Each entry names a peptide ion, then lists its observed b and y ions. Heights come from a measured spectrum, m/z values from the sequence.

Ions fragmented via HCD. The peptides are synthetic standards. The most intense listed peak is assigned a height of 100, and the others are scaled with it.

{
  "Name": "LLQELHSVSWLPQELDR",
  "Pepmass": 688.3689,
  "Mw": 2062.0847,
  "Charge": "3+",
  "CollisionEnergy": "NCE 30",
  "mz_values": [175.119,227.175,290.146,355.234,379.196,403.230,435.738,532.273,660.331,733.873,734.420,757.384,821.452,870.468,918.966,920.520,975.508,1007.552,1056.547,1143.579,1193.631,1306.715,1329.680],
  "intensity_values": [8,5,1,1,40,3,2,10,9,1,4,100,4,5,2,6,1,11,1,5,6,4,1],
  "ion": ["y1","b2","y2","b3","y6++","y3","y7++","y4","y5","y12++","b6","y6","b7","y7","y15++","b8","y16++","b9","y8","y9","b10","b11","y11"]
}

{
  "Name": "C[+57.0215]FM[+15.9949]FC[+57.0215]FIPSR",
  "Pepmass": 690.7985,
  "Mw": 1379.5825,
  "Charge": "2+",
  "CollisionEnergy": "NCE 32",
  "mz_values": [175.119,262.151,308.106,359.204,455.142,472.288,537.249,602.210,619.356,762.241,779.387,909.309,926.455,1022.393,1073.491,1220.559],
  "intensity_values": [9,4,25,100,29,18,1,7,24,2,40,2,57,1,19,1],
  "ion": ["y1","y2","b2","y3","b3","y4","y8++","b4","y5","b5","y6","b6","y7","b7","y8","y9"]
}

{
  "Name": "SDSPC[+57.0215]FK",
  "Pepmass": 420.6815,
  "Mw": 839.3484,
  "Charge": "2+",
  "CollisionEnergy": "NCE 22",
  "mz_values": [147.113,203.066,276.136,290.098,294.181,319.652,454.212,551.265,638.297,753.324],
  "intensity_values": [11,64,6,13,8,19,11,64,100,15],
  "ion": ["y1","b2","y4++","b3","y2","y5++","y3","y4","y5","y6"]
}

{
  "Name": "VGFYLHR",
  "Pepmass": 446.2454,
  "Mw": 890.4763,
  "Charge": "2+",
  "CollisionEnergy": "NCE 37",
  "mz_values": [157.097,175.119,294.666,304.166,312.178,359.190,368.200,396.711,425.262,467.229,588.325,717.372,735.394,792.415],
  "intensity_values": [21,100,13,8,56,1,4,4,90,1,99,1,23,81],
  "ion": ["b2","y1","y4++","b3","y2","b6++","y5++","y6++","y3","b4","y4","b6","y5","y6"]
}

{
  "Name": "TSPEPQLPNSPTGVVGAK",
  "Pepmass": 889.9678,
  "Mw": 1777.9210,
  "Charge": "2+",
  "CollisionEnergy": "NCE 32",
  "mz_values": [147.113,189.087,218.150,275.171,286.140,374.240,415.182,513.783,530.330,570.325,640.294,682.880,728.430,753.378,795.928,815.462,929.505,1026.558,1139.642,1364.753],
  "intensity_values": [5,2,2,10,2,8,5,6,3,6,3,45,14,8,11,5,5,100,16,24],
  "ion": ["y1","b2","y2","y3","b3","y4","b4","y11++","y6","y12++","b6","y14++","y8","b7","y16++","y9","y10","y11","y12","y14"]
}

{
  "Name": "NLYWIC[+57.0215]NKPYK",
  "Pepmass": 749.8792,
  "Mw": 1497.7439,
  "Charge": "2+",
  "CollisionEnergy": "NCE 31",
  "mz_values": [147.113,228.134,310.176,391.198,405.202,407.229,461.744,535.324,546.768,554.784,577.277,636.316,649.367,690.361,692.858,809.397,850.392,922.482,964.435,1092.530,1108.561,1189.582,1271.624,1384.708],
  "intensity_values": [15,93,10,100,1,52,4,18,1,23,19,45,15,4,7,73,1,84,1,2,90,1,57,1],
  "ion": ["y1","b2","y2","b3","y6++","y3","y7++","y4","b8++","y8++","b4","y9++","y5","b5","y10++","y6","b6","y7","b7","b8","y8","b9","y9","y10"]
}

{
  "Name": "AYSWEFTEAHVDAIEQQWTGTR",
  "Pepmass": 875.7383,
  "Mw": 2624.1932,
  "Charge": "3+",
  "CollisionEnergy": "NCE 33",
  "mz_values": [175.119,235.108,322.140,620.315,661.296,748.374,806.397,876.432,994.977,1005.475,1059.498,1118.559,1189.596,1196.054,1304.623,1403.691],
  "intensity_values": [11,13,8,9,5,6,8,100,8,12,8,7,7,11,13,9],
  "ion": ["y1","b2","b3","y5","b11++","y6","y14++","y7","y17++","y8","y18++","y9","y10","y20++","y11","y12"]
}

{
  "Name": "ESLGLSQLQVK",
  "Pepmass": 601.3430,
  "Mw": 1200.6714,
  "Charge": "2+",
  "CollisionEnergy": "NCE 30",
  "mz_values": [147.113,217.082,246.181,374.240,387.187,487.324,615.382,702.414,815.499,872.520,985.604],
  "intensity_values": [46,21,18,16,7,12,13,100,18,72,11],
  "ion": ["y1","b2","y2","y3","b4","y4","y5","y6","y7","y8","y9"]
}

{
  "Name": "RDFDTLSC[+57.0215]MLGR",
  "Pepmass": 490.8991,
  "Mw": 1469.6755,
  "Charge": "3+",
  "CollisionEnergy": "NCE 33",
  "mz_values": [175.119,232.140,272.135,345.224,418.710,419.204,476.265,534.231,635.278,636.296,723.328,748.362,835.394,836.412,995.425],
  "intensity_values": [34,23,4,39,3,4,58,58,99,78,100,26,8,7,7],
  "ion": ["y1","y2","b2","y3","y7++","b3","y4","b4","b5","y5","y6","b6","b7","y7","b8"]
}

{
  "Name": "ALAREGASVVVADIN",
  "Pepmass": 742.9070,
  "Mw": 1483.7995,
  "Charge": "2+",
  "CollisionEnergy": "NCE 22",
  "mz_values": [133.061,185.128,246.145,256.166,361.172,412.267,428.238,432.209,477.772,527.306,531.277,541.309,562.825,598.331,620.338,630.346,650.846,669.368,676.880,729.414,756.400,816.446,855.468,954.537,1053.605,1073.547,1124.642,1229.648,1239.669,1300.686,1352.753],
  "intensity_values": [7,1,15,1,8,1,3,17,19,30,13,1,15,1,100,6,1,4,27,1,2,1,12,23,20,1,10,1,22,1,2],
  "ion": ["y1","b2","y2","b3","y3","b4","b9++","y4","b10++","b11++","y5","b5","b12++","b6","b13++","y6","y13++","b7","b14++","y7","b8","y8","b9","b10","b11","y11","b12","y12","b13","y13","b14"]
}

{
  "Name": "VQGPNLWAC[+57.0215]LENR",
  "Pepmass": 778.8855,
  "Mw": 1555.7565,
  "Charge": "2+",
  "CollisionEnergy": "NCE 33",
  "mz_values": [175.119,228.134,285.156,289.162,382.208,418.204,531.289,609.336,636.811,665.322,691.319,762.356,795.415,948.436,1061.520,1175.563,1272.615,1329.637],
  "intensity_values": [9,25,10,15,12,11,10,3,8,7,34,90,1,100,25,11,18,65],
  "ion": ["y1","b2","b3","y2","b4","y3","y4","b6","y10++","y11++","y5","y6","b7","y7","y8","y9","y10","y11"]
}

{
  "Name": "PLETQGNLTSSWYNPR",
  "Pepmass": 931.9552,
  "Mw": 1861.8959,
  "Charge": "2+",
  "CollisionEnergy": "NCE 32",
  "mz_values": [175.119,211.144,272.172,340.187,386.215,441.234,549.278,569.293,626.314,735.357,740.357,822.389,853.441,909.421,1010.469,1123.553,1237.596,1294.617,1422.676,1523.724,1652.766],
  "intensity_values": [25,100,67,87,35,30,31,17,9,22,11,27,12,56,81,36,25,77,33,32,14],
  "ion": ["y1","b2","y2","b3","y3","b4","y4","b5","b6","y5","b7","y6","b8","y7","y8","y9","y10","y11","y12","y13","y14"]
}

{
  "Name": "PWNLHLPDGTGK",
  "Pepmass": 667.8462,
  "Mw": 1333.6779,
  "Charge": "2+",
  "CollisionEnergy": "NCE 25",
  "mz_values": [147.113,204.134,284.139,305.182,344.187,362.203,398.182,477.230,511.266,526.280,566.283,574.283,619.320,648.325,687.367,761.409,824.426,937.510,973.489,1030.510,1051.553,1131.558,1188.580,1237.632],
  "intensity_values": [8,13,43,3,2,51,41,2,29,21,3,100,44,42,52,76,66,24,29,2,50,7,5,2],
  "ion": ["y1","y2","b2","y3","y7++","y4","b3","y5","b4","y10++","b10++","y6","y11++","b5","y7","b6","y8","y9","b8","b9","y10","b10","b11","y11"]
}